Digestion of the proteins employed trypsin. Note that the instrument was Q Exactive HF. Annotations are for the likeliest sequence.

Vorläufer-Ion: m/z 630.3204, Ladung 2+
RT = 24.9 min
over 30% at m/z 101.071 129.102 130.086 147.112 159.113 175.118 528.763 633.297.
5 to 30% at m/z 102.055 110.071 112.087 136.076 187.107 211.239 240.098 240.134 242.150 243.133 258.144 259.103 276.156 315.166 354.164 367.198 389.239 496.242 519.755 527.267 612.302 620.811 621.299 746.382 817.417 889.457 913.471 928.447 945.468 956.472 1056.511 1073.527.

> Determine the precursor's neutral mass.
A neutral mass of 1258.626 Da follows from (m/z − 1.00728) × 2.

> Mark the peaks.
[(147.112, "y1+ +K"), (367.198, "y3+ +GY"), (496.242, "y4+ +E"), (633.297, "y5+ +H"), (746.382, "y6+ +I"), (817.417, "y7+ +A"), (945.468, "y8+ +Q"), (1073.527, "y9+ +Q"), (187.107, "b2+ +SV"), (315.166, "b3+ +Q"), (129.102, "y1-H2O+"), (130.086, "y1-NH3+"), (928.447, "y8-NH3+"), (1056.511, "y9-NH3+"), (528.763, "y9-NH3++"), (159.113, "a2+"), (101.071, "imm(Q)"), (102.055, "imm(E)"), (110.071, "imm(H)"), (136.076, "imm(Y)")]

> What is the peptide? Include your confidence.
SVQQAIHEGYK
Confidence: confident, 99%

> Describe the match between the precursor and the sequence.
The m/z calculates to 630.3226, so the error is -3.5 ppm.

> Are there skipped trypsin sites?
The peptide contains none.

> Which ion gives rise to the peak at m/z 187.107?
For m/z 187.107, the assignment is b2+: the first 2 residues (SV), charge 1+.

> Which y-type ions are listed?
y1, y3, y4, y5, y6, y7, y8 and y9.